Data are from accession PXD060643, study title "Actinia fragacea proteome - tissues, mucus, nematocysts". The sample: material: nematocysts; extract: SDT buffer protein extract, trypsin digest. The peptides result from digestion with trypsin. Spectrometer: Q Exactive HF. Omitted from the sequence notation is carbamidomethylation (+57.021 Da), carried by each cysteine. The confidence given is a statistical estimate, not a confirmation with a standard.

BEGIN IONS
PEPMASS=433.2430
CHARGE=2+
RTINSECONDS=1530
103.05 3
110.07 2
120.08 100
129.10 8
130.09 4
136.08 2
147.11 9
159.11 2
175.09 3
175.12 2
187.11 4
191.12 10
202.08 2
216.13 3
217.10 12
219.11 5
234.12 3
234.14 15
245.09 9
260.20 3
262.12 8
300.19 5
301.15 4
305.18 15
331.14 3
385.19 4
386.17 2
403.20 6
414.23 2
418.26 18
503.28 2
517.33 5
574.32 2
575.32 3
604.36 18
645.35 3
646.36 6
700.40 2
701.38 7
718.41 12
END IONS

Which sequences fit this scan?
FNSVLASK (confidence 0.99)

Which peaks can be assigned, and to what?
m/z 120.08: F immonium
m/z 129.10: y1-H2O
m/z 130.09: y1-NH3
m/z 147.11: y1
m/z 159.11: int. SV-CO
m/z 187.11: int. SV
m/z 202.08: int. NS
m/z 216.13: y2-H2O
m/z 234.12: a2
m/z 234.14: y2
m/z 245.09: b2-NH3
m/z 262.12: b2
m/z 300.19: int. SVL
m/z 301.15: int. NSV
m/z 305.18: y3
m/z 331.14: b3-H2O
m/z 414.23: int. NSVL
m/z 418.26: y4
m/z 517.33: y5
m/z 604.36: y6
m/z 700.40: y7-H2O
m/z 701.38: y7-NH3
m/z 718.41: y7